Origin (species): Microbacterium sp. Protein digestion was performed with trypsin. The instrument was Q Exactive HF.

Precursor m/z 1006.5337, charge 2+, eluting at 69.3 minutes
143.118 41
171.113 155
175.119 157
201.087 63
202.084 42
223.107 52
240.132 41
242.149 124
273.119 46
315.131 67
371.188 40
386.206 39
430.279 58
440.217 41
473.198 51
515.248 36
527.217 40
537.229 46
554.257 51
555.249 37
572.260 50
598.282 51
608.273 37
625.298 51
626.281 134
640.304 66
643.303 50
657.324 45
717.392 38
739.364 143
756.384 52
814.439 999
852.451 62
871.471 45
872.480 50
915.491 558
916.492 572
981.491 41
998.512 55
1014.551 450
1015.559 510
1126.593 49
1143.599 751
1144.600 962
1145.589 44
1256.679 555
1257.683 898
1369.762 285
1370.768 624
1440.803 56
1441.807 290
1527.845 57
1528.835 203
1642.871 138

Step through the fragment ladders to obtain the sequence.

The precursor appears at m/z 1006.5337 with charge 2+; its neutral mass is 2011.053 Da.

From a start of water plus a proton (19.018), the y ions read from the C-terminal end:
y1 175.119: +156.101 = R
y? 430.279: +255.160 = maybe R + V; order not shown
y? 717.392: +287.113 = maybe T + W; order not shown
y? 814.439: +97.047 = P
y? 915.491: +101.052 = T
y? 1014.551: +99.060 = V
y? 1143.599: +129.048 = E
y? 1256.679: +113.080 = L/I
y? 1369.762: +113.083 = L/I
y? 1440.803: +71.041 = A
y? 1527.845: +87.042 = S
From the last y ion to the whole peptide (MH+): 484.22 = a gap, not read here

b ions: N-terminus first, starting mass one proton (1.007):
b2 171.113: +170.106 = maybe A + V, or G + L/I; order not shown
b3 242.149: +71.036 = A
b4 371.188: +129.039 = E
b6 572.260: +201.072 = maybe N + S; order not shown
b7 643.303: +71.043 = A
b8 756.384: +113.081 = L/I
b10 998.512: +242.128 = maybe E + L/I, or K + N; order not shown

Given the precursor mass, the b ion at 371.188 and the y ion at 1527.845 break bonds that are 114.03 apart: N

Reading, N- to C-terminus: [gap 170.106]AENSALLEVTP[gap 287.113][gap 255.160]R (unresolved stretches are given as masses). Mass does not tell L from I, so L stands for either.

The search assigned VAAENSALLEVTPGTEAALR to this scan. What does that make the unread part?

170.106: VA, 170.106 by calculation
287.113: GTE, 287.112 by calculation
255.160: AAL, 255.158 by calculation
Whole peptide: calculated 2011.059 Da, measured 2011.053.

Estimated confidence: 0.99
What each peak is: {"y(1)": 175.119, "y(4)": 430.279, "y(7)": 717.392, "y(8)": 814.439, "y(9)": 915.491, "y(10)": 1014.551, "y(11)": 1143.599, "y(12)": 1256.679, "y(13)": 1369.762, "y(14)": 1440.803, "y(15)": 1527.845, "b(2)": 171.113, "b(3)": 242.149, "b(4)": 371.188, "b(6)": 572.260, "b(7)": 643.303, "b(8)": 756.384, "b(10)": 998.512, "b(6)-18": 554.257, "b(6)-17": 555.249, "b(7)-18": 625.298, "b(7)-17": 626.281, "b(8)-17": 739.364, "b(9)-17": 852.451, "b(10)-17": 981.491, "a(2)": 143.118, "int AE": 201.087, "int NS": 202.084, "int NSA": 273.119, "int AEN": 315.131, "y(9)+i": 916.492, "y(10)+i": 1015.559, "y(11)+i": 1144.600}